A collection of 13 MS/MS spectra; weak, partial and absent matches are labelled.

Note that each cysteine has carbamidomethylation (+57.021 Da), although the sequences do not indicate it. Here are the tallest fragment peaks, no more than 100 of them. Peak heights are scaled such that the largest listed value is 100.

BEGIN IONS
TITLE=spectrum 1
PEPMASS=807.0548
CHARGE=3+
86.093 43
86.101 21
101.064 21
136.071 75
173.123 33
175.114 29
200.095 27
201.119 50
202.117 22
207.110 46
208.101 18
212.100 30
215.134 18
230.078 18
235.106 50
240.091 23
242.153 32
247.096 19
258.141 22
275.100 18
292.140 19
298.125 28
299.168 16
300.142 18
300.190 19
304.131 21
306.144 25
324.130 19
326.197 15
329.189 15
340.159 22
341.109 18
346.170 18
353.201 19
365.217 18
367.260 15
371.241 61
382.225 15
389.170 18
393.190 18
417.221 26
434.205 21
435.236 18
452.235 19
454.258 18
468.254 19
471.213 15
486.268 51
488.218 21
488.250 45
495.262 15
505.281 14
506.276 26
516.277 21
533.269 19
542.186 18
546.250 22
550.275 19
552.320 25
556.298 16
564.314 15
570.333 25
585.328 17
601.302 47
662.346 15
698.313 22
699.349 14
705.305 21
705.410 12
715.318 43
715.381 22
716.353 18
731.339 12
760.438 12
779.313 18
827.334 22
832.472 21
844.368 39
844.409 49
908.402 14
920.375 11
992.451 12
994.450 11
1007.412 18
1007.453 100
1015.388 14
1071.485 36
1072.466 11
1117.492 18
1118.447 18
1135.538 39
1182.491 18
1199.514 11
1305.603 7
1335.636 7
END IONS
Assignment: YAAQVSIVTSSLQYENDDLM[+15.9949]R (prob. 0.90)
Annotated peaks:
207.11,a2+
235.11,b2+
306.14,b3+
371.24,y3-CH4SO+
434.21,b4+
435.24,y3+
486.27,y4-CH4SO+
505.28,a5+
533.27,b5+
550.28,y4+
715.38,b7-H2O+
716.35,b7-NH3+
832.47,b8+
1182.49,y9-NH3+
1199.51,y9+

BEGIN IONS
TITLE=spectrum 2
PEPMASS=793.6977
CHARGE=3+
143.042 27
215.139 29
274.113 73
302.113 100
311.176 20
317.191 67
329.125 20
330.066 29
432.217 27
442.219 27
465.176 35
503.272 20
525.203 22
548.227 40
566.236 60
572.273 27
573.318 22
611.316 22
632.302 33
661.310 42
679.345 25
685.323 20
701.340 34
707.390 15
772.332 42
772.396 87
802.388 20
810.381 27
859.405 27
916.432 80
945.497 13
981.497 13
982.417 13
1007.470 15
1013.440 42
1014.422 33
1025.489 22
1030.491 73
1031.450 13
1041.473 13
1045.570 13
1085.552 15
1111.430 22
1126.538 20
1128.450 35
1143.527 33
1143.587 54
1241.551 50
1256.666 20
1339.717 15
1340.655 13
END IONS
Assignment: DWYTLMNTIINGSAS[+79.9663]EADAAR (prob. 0.70); alternatively DWYTLMNTIINGS[+79.9663]ASEADAAR (prob. 0.25)
Annotated peaks (best match):
274.11,a2+
302.11,b2+
317.19,y3+
432.22,y4+
465.18,b3+
566.24,b4+
572.27,y12-H3PO4++
632.30,y6+
661.31,b5-H2O+
679.35,y14-H3PO4++
859.41,y9-H3PO4+
1128.45,y11+
1143.53,y12-H3PO4+

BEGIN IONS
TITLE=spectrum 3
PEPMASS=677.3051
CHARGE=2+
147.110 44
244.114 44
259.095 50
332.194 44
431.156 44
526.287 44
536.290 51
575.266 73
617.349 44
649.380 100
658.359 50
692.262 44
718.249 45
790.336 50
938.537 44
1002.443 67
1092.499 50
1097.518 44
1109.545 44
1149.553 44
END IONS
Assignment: GFFS[+79.9663]WLGFGQK (prob. 0.99)
Annotated peaks:
332.19,y3+
526.29,y9-H3PO4++
536.29,y5+
575.27,y9++
649.38,y6+
1002.44,y8+
1109.55,b10-H3PO4+

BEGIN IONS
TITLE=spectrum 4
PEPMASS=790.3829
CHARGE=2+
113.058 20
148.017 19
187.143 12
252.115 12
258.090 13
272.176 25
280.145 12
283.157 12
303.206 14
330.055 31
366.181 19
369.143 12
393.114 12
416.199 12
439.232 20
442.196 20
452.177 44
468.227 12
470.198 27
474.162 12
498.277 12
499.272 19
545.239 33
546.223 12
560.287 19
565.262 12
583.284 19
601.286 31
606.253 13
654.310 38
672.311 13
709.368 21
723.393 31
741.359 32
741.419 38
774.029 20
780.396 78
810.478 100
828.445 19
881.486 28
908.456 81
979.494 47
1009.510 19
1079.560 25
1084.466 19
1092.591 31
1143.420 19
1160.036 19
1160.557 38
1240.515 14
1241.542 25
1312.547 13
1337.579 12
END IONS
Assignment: EGEATLAPS[+79.9663]LDLVGK (prob. 0.90)
Annotated peaks:
303.21,y3+
369.14,b4-H2O+
470.20,b5-H2O+
583.28,b6-H2O+
601.29,b6+
654.31,b7-H2O+
810.48,y8-H3PO4+
908.46,y8+
979.49,y9+
1092.59,y10+

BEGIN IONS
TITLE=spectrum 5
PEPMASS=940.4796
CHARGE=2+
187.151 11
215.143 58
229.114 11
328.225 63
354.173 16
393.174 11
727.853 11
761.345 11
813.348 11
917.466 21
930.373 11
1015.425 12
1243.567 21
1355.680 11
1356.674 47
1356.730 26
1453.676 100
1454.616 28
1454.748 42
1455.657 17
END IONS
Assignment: TILVPIDISDS[+79.9663]ELTQR (prob. 0.40); alternatively TILVPIDISDSELT[+79.9663]QR (prob. 0.30); alternatively TILVPIDIS[+79.9663]DSELTQR (prob. 0.20)
Annotated peaks (best match):
215.14,b2+
328.23,b3+
813.35,y6+
1015.43,y8+
1355.68,y12-H3PO4+
1453.68,y12+
1454.75,y13-H3PO4+

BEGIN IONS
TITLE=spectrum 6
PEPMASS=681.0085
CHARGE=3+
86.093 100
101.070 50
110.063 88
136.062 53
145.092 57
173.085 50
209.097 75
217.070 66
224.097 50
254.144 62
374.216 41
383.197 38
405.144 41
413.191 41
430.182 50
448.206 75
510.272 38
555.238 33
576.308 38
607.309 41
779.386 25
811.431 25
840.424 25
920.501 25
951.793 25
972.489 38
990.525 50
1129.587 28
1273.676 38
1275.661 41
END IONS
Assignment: T[+79.9663]AIESALTALETALKGEDK (prob. 0.30); alternatively TAIES[+79.9663]ALTALETALKGEDK (prob. 0.25); alternatively something unlisted (prob. 0.45)
Annotated peaks (best match):
448.21,y4+
576.31,y5+
972.49,y9-H2O+
990.53,y9+
1275.66,y12+

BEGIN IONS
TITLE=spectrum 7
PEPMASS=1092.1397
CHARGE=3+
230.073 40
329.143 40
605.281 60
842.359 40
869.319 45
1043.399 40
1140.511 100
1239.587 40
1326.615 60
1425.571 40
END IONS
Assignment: DNVVY[+79.9663]FPNTASCGTATAVSVPCMFSDMPR (prob. 0.50); alternatively something unlisted (prob. 0.50)
Annotated peaks:
230.07,b2+
329.14,b3+
605.28,y5+
1043.40,y8+

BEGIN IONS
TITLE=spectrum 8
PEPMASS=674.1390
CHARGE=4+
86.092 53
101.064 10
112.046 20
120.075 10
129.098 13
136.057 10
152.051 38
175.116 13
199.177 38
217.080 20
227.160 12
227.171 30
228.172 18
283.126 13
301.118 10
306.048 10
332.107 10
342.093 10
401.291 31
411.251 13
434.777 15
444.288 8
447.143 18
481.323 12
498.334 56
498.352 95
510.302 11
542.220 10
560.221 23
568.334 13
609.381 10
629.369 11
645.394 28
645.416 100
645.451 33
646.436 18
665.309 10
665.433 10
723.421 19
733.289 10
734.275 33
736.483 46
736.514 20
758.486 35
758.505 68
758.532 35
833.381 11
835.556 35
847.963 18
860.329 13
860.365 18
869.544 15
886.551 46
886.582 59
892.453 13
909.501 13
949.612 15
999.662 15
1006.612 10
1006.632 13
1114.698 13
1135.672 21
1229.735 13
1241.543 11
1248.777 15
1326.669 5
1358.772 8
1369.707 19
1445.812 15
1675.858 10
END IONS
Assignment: LIVKPNAVNGELSEDDIQLFPLLR (prob. 0.99)
Annotated peaks:
175.12,y1+
199.18,a2+
227.17,b2+
332.11,internal-SED
401.29,y3+
498.33,y4+
568.33,b11++
645.42,y5+
665.43,b6+
736.48,b7+
758.49,y6+
835.56,b8+
886.55,y7+
1006.61,b10+

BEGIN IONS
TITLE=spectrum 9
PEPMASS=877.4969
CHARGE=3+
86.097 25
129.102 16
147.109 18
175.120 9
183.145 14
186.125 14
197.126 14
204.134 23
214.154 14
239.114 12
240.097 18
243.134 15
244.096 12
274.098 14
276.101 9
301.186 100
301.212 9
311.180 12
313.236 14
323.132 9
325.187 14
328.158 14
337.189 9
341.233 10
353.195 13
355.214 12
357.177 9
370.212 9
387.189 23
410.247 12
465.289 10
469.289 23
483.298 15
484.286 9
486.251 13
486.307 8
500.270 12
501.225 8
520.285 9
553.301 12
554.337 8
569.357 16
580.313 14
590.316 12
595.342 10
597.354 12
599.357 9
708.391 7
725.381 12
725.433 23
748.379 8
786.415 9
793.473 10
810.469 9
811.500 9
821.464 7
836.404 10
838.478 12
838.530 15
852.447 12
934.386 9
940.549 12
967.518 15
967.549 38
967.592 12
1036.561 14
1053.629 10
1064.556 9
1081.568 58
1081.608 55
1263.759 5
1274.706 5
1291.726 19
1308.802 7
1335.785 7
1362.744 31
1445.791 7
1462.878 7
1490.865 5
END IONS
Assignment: RAIQQQIENPLAQQILSGELVPGK (prob. 0.90)
Annotated peaks:
86.10,imm L/I
129.10,y1-H2O+
186.13,y2-H2O+
204.13,y2+
301.19,y3+
313.24,a3+
325.19,internal-NPL
341.23,b3+
357.18,internal-IEN
387.19,internal-LSGE
469.29,b4+
580.31,b5-NH3+
597.35,b5+
708.39,b6-NH3+
821.46,b7-NH3+
838.48,b7+
967.52,b8+
1064.56,b9-NH3+
1081.57,b9+
1081.61,y20++
1274.71,b11-NH3+
1291.73,b11+
1362.74,b12+

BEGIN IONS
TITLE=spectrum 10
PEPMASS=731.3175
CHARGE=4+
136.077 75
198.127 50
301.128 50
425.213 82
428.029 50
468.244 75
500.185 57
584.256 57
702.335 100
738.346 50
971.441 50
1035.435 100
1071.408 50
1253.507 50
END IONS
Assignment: DAYSFHTSQESLQETYDAM[+15.9949]YAAYSK (prob. 0.60); alternatively something unlisted (prob. 0.40)
Annotated peaks:
136.08,imm Y
468.24,y4+
702.34,y6+
971.44,y9-CH4SO+
1035.44,y9+
1253.51,b11+

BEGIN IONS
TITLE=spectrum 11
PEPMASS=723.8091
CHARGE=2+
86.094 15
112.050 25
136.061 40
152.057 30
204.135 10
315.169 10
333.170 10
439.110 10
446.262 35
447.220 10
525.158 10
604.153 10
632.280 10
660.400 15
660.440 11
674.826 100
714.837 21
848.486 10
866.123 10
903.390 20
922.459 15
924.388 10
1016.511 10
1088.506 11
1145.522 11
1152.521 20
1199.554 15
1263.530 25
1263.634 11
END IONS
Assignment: LT[+79.9663]DDDM[+15.9949]TIIEGK (prob. 0.90)
Annotated peaks:
86.09,imm L/I
204.14,y2+
315.17,y3-H2O+
446.26,y4+
525.16,b4+
660.40,y6+
674.83,parent-H3PO4++
903.39,b8-H3PO4+
922.46,y8+
1145.52,b10-H3PO4+
1152.52,y10+

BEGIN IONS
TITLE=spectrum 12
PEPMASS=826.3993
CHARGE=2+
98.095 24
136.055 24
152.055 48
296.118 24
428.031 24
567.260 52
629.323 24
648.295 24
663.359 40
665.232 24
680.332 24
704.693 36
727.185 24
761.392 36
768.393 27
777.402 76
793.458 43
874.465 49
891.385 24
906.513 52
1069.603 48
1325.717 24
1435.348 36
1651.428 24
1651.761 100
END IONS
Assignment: DIGAQYIIIGHS[+79.9663]ER (prob. 0.90)
Annotated peaks:
567.26,y5-H3PO4+
648.30,b6+
663.36,y12-H3PO4++
665.23,y5+
761.39,b7+
777.40,parent-H3PO4++
874.47,b8+
906.51,y8-H3PO4+
1325.72,y12-H3PO4+

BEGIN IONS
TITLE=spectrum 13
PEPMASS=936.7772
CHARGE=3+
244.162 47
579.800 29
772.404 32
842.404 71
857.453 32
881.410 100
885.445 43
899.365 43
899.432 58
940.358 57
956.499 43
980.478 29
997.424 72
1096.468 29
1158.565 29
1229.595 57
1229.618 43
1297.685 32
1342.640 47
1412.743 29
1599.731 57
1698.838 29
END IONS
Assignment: LTHYEQLASDALAGEIVGSS[+79.9663]AGGEQPK (prob. 0.50); alternatively LTHYEQLASDALAGEIVGS[+79.9663]SAGGEQPK (prob. 0.35)
Annotated peaks (best match):
244.16,y2+
842.40,y9-H3PO4+
857.45,a7+
885.45,b7+
899.43,y10-H3PO4+
940.36,y9+
956.50,b8+
1096.47,y11+
1158.57,b10+
1229.60,b11+
1342.64,b12+

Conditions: The sample was prepared from Escherichia coli. The proteins had been digested by trypsin. Recorded on TripleTOF 5600.